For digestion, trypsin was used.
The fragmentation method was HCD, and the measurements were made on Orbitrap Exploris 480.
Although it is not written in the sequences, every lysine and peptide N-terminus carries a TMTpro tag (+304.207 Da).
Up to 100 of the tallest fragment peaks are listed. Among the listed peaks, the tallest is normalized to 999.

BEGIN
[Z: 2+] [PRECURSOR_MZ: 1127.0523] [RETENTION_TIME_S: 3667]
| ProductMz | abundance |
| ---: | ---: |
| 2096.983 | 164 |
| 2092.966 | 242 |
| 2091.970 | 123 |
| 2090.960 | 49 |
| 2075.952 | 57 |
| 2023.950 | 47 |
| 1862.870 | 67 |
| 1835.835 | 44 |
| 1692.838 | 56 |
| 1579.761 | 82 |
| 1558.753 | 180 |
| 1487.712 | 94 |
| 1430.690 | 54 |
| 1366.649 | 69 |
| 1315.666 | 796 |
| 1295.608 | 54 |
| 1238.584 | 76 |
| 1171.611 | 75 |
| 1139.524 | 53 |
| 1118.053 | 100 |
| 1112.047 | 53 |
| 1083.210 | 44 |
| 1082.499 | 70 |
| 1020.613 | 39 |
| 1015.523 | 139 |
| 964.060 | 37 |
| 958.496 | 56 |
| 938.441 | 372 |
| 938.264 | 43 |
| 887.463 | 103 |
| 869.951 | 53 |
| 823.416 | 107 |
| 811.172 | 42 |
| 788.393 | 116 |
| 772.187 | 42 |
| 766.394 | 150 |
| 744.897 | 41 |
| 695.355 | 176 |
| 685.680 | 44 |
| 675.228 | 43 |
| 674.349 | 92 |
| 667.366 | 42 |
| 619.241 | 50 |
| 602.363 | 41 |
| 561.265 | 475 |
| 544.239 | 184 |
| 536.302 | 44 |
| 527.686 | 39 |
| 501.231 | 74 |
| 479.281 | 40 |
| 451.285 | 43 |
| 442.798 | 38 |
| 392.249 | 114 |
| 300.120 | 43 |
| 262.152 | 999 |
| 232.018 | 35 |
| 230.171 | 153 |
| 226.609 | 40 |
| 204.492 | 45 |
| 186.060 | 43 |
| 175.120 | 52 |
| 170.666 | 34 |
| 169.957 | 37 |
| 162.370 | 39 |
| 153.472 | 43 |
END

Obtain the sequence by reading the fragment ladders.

The uncharged mass of the precursor at m/z 1127.0523 (2+) is 2252.090 Da.

The y series goes from the C-terminus, and its starting value is water plus a proton (19.018):
y1 175.120: +156.102 = R
y2 262.152: +87.032 = S
y(n) 561.265: +299.113 = a gap, left open
y(n) 674.349: +113.084 = L/I
y(n) 788.393: +114.044 = a gap consistent with N, or G + G
y(n) 887.463: +99.070 = V
y(n) 958.496: +71.033 = A
y(n) 1015.523: +57.027 = G
y(n) 1171.611: +156.088 = a gap, perhaps R, or G + V
y(n) 1315.666: +144.055 = a gap, perhaps G + S
y(n) 1430.690: +115.024 = D
y(n) 1487.712: +57.022 = G
y(n) 1558.753: +71.041 = A
The last y ion falls 694.34 short of MH+, which corresponds to a gap, left open

b series, N-terminal residue first, counted from a proton (1.007):
b1 392.249: +391.242 = S with the terminal +304.21
b2 479.281: +87.032 = S
b4 695.355: +216.074 = a gap, perhaps C + L/I, or D + T, or E + S
b5 766.394: +71.039 = A
b6 823.416: +57.022 = G
b7 938.441: +115.025 = D
b9 1082.499: +144.058 = a gap, perhaps G + S
b10 1139.524: +57.025 = G
b11 1238.584: +99.060 = V
b12 1295.608: +57.024 = G
b13 1366.649: +71.041 = A
b(n) 1579.761: +213.112 = a gap, perhaps G + R, or N + V
b(n) 1692.838: +113.077 = L/I

So far the sequence reads SS(216.074 Da)AGD(144.058 Da)GVGAV(114.044 Da)L(299.113 Da)SR, with masses in place of the unread parts. L stands for leucine or isoleucine, which have the same mass.

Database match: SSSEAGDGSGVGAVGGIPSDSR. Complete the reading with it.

216.074: SE, 216.075 by calculation
144.058: GS, 144.053 by calculation
114.044: GG, 114.043 by calculation
299.113: PSD, 299.112 by calculation
The whole peptide comes to 2252.084 Da, against 2252.090 measured.

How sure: high, 99%
Fragment matches: 262.15 [y2+]; 1315.67 [y15+]; 561.27 [y5+]; 938.44 [b7+]; 544.24 [y5-NH3+]; 1558.75 [y18+]; 695.36 [b4+]; 766.39 [b5+]; 1015.52 [y11+]; 788.39 [y8+]; 392.25 [b1+]; 823.42 [b6+]; 887.46 [y9+]; 1118.05 [prec-H2O++]; 1487.71 [y17+]; 674.35 [y6+]; 1579.76 [b16+]; 1238.58 [b11+]; 1171.61 [y13+]; 1082.50 [b9+]; 1366.65 [b13+]; 958.50 [y10+]; 1692.84 [b17+]; 1295.61 [b12+]; 1430.69 [y16+]; 1139.52 [b10+]; 175.12 [y1+]; 300.12 [int PSD]; 451.29 [a2+]; 667.37 [a4+]; 479.28 [b2+]